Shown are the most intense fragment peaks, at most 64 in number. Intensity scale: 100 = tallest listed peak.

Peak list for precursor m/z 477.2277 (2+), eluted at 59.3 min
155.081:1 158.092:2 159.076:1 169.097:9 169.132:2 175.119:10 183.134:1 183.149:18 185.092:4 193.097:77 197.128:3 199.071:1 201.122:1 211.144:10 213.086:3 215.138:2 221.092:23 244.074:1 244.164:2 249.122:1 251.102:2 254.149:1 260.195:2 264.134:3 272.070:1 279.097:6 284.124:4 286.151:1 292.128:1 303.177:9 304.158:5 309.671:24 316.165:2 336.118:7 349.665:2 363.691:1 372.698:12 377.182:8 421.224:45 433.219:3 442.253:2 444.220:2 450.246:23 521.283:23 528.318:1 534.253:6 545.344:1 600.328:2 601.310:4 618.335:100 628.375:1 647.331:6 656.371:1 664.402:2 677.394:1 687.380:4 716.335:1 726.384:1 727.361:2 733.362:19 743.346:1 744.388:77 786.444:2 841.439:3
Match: GYDPAFGAR
Conf.: 99%
Other possibilities: none in contention
Modifications: none; Formula: C43H60N12O13; Mass error: +0.6 ppm; Bonds covered: 6 of 8; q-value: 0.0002; Source protein: Chaperone protein ClpB (clpB, O67588); Species: Aquifex aeolicus; Measured neutral mass: 952.441 Da
Explained peaks:
158.092,y1-NH3
169.097,int PA
175.119,y1
185.092,int DP-CO
193.097,a2
213.086,int DP
221.092,b2
251.102,int YD-CO
279.097,int YD
284.124,int DPA
286.151,y3-NH3
303.177,y3
309.671,y6^2+
316.165,int PAF
336.118,b3
433.219,y4-NH3
444.220,int PAFGA
450.246,y4
521.283,y5
601.310,y6-NH3
618.335,y6
716.335,y7-NH3
733.362,y7

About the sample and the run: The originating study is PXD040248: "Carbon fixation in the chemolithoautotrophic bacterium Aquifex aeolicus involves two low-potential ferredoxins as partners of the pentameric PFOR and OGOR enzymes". The sample was sourced from Aquifex aeolicus. The sample: strain: VF5; material: cells; medium: SME mineral medium with thiosulfate under H2/CO2; time: late exponential phase; extract: total protein extract (5% SDS), S-Trap digestion. Digested with trypsin. Precursors were fragmented using HCD; instrument: Q Exactive.